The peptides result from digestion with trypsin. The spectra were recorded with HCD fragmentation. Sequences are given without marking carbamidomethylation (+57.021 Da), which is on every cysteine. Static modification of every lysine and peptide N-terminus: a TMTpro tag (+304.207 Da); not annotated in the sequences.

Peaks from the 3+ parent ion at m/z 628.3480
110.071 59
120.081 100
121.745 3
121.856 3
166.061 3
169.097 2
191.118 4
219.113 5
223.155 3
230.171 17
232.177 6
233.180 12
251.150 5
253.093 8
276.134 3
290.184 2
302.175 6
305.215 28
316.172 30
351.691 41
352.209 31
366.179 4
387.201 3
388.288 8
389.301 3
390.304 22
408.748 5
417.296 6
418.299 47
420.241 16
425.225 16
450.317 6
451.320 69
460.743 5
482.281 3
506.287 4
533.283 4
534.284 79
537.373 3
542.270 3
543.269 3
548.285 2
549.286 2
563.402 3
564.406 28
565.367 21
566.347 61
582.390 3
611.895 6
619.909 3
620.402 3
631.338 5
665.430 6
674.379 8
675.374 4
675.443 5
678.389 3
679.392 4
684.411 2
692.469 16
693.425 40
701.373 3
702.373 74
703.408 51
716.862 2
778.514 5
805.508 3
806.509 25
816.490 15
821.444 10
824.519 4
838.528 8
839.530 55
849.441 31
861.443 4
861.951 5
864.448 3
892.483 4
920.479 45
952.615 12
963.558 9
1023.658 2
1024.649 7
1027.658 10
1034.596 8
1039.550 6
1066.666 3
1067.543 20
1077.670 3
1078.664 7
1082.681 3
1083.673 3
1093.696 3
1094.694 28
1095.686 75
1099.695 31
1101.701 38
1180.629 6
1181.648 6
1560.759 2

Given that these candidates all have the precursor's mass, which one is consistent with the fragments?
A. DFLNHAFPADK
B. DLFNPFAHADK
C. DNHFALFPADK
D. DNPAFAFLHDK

The answer is D, DNPAFAFLHDK. Matched fragment ions of the b and y series: 4 for A, 4 for B, 6 for C and 19 for D.

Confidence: confident
Identified fragments: y1 451.32, y2 566.35, y3 703.41, y3^2+ 352.21, y4 816.49, y4^2+ 408.75, y5 963.56, y5^2+ 482.28, y6 1034.60, y9^2+ 675.37, b1 420.24, b2 534.28, b3 631.34, b4 702.37, b5 849.44, b6 920.48, b7 1067.54, b8 1180.63, b10^2+ 716.86, a2 506.29, a4 674.38, a5 821.44, a6 892.48, a7 1039.55, int(PA) 169.10, int(AF-28) 191.12, int(AF) 219.11, int(LH-28) 223.16, int(LH) 251.15, int(HD) 253.09, int(FAF) 366.18, int(PAFA) 387.20, immonium H 110.07, immonium F 120.08, intact tag 305.22